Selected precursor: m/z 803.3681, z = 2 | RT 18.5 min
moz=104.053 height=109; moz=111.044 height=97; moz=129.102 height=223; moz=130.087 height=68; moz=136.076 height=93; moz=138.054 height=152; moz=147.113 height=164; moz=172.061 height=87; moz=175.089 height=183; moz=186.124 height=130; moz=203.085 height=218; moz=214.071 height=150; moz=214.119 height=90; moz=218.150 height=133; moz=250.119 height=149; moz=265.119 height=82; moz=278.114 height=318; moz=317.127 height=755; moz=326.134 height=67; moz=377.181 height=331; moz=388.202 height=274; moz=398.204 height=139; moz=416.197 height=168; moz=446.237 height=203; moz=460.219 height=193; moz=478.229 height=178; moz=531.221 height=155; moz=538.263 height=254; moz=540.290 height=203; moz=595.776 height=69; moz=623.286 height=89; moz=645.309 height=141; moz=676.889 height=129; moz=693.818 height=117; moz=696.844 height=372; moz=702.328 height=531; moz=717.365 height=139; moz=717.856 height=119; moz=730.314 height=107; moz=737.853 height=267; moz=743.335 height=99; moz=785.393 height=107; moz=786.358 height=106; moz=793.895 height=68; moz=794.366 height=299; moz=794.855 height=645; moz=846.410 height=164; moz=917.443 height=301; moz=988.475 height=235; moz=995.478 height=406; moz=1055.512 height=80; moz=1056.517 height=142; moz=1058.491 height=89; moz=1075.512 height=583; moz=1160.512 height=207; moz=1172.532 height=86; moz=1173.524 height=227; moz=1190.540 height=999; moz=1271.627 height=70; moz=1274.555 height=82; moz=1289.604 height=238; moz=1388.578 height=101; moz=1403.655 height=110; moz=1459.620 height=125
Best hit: MANVDSAAERDNNAK - 0.99
Precursor error: +0.2 ppm; Intensity explained: 69%; Backbone bonds with an ion: 13 of 14; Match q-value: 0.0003; Protein: DUF1573 domain-containing protein (Celly_0128, F0RG03); Protein positions: 30-44; Species: Cellulophaga lytica; Precursor neutral mass: 1604.722 Da; Cleavage: one end was not made by the enzyme; Stretches of unproven order: R10-D11
Fragment assignments: 104.053: immonium M; 129.102: y1-H2O; 130.087: y1-NH3; 147.113: y1; 175.089: a2; 186.124: internal NV-CO; 203.085: b2; 214.119: internal NV; 218.150: y2; 317.127: b3; 388.202: a4; 416.197: b4; 446.237: y4; 531.221: b5; 538.263: y10²⁺; 595.776: y11²⁺; 645.309: y12²⁺; 693.818: y13-NH3²⁺; 702.328: y13²⁺; 717.365: y6; 730.314: b14²⁺; 737.853: y14²⁺; 794.366: parent-H2O²⁺; 794.855: parent-NH3²⁺; 846.410: y7; 917.443: y8; 988.475: y9; 1058.491: y10-NH3; 1075.512: y10; 1160.512: b11; 1172.532: y11-H2O; 1173.524: y11-NH3; 1190.540: y11; 1274.555: b12; 1289.604: y12; 1388.578: b13; 1403.655: y13; 1459.620: b14

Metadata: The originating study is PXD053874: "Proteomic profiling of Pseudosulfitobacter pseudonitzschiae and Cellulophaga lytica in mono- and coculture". Organisms in this study: Cellulophaga lytica and Pseudosulfitobacter pseudonitzschiae. Sample conditions: material: cells from agar colonies; medium: RMAR agar (1.2% agar). The proteins were cleaved with trypsin. Peptides were fragmented with HCD and the spectra were recorded on Orbitrap Exploris 480.